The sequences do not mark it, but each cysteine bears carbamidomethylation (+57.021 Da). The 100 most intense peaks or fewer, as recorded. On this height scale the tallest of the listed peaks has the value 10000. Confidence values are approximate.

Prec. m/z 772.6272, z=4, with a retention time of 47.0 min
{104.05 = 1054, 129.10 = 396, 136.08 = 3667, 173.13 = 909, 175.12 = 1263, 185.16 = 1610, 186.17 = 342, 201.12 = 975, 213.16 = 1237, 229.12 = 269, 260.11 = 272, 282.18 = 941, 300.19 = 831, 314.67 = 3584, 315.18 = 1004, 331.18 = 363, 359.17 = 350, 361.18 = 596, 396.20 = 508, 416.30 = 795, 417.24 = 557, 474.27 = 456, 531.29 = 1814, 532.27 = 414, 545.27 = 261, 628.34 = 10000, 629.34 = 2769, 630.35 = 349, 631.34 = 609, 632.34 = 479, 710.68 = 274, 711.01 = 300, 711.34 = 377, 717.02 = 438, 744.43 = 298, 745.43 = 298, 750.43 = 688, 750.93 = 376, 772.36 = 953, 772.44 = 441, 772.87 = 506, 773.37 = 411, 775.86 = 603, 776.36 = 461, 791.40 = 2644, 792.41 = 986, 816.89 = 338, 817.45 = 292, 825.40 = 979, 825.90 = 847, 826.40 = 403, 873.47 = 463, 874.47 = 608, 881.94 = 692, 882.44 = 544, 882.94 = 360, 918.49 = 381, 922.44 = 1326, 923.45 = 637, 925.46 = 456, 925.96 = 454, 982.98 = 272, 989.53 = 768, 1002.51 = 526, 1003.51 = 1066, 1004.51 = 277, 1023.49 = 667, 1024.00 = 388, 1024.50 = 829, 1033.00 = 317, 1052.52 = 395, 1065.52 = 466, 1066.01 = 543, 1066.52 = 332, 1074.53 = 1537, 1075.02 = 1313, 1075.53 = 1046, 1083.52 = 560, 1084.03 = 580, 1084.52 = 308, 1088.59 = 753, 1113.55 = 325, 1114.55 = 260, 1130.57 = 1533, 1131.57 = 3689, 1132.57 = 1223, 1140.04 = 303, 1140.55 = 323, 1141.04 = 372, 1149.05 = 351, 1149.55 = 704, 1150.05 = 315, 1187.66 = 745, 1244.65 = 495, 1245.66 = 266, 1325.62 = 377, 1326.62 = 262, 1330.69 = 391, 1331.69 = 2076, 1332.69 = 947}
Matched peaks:
Imm-M 104.05
Imm-Y 136.08
int. TV-CO 173.13
y1 175.12
int. VL-CO 185.16
int. VL-CO isotope 186.17
int. TV 201.12
int. VL 213.16
int. DI 229.12
int. VLS-H2O 282.18
int. VLS 300.19
y6++ 314.67
y6++ isotope 315.18
y3 361.18
y7++ 396.20
y4 474.27
y5 531.29
y6 628.34
y6 isotope 629.34
y6 2nd isotope 630.35
y7 791.40
y7 isotope 792.41
y8 922.44
y8 isotope 923.45
y9 1023.49
b19-NH3++ 1024.50
b19++ 1033.00
b20-NH3++ 1075.02
b20-NH3++ isotope 1075.53
b20++ 1083.52
b20++ isotope 1084.03
b20++ 2nd isotope 1084.52
b21-H2O++ 1140.04
b21-H2O++ isotope 1140.55
b21-H2O++ 2nd isotope 1141.04
b21++ 1149.05
b21++ isotope 1149.55
b21++ 2nd isotope 1150.05
Proposed peptide: CDVDIRKDLYANTVLSGGSTMYPGIADR
Match confidence: 90%
Modified residues: only the fixed ones | Elemental formula: C131H211N37O45S2 | Organism: Homo sapiens | Observed mass: 3086.480 Da | Residues the ladder does not order: C1-S19, A26-D27

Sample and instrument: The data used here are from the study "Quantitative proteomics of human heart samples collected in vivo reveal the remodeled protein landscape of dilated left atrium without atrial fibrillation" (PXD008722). Species: Homo sapiens. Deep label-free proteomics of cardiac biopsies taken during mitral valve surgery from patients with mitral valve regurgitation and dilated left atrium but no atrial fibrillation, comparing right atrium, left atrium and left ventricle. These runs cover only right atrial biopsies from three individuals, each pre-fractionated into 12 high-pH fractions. The proteins underwent trypsin digestion. The measurements used Q Exactive as the mass spectrometer and HCD for fragmentation.